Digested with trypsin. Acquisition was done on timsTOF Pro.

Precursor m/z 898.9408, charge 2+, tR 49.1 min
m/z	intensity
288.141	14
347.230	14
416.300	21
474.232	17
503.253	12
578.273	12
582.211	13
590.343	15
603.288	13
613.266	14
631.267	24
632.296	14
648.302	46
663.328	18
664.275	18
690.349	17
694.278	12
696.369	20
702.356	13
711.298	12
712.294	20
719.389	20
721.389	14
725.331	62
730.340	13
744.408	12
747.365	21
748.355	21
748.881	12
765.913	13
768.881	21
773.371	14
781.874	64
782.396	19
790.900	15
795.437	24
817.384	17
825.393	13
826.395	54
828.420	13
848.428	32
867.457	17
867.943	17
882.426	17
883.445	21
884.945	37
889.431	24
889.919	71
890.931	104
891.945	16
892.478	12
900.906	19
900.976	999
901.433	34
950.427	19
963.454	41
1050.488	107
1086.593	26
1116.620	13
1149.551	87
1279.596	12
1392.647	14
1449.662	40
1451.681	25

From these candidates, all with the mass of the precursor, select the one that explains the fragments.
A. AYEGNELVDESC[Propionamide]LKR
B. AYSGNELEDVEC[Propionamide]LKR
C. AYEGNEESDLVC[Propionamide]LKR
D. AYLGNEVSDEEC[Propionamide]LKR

D, i.e. AYLGNEVSDEEC[Propionamide]LKR.

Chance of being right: 90%
Peak annotations: y8 at 1050.488 | y9 at 1149.551 | parent-H2O++ at 889.919 | y13++ at 781.874 | y12++ at 725.331 | b6 at 648.302 | y7 at 963.454 | y12 at 1449.662 | y6 at 848.428 | b6-NH3 at 631.267 | b7 at 747.365 | y3 at 416.300 | y5 at 719.389 | b8-NH3 at 817.384 | y4 at 590.343 | y11 at 1392.647 | y13-NH3++ at 773.371 | y5-NH3 at 702.356 | b7-NH3 at 730.340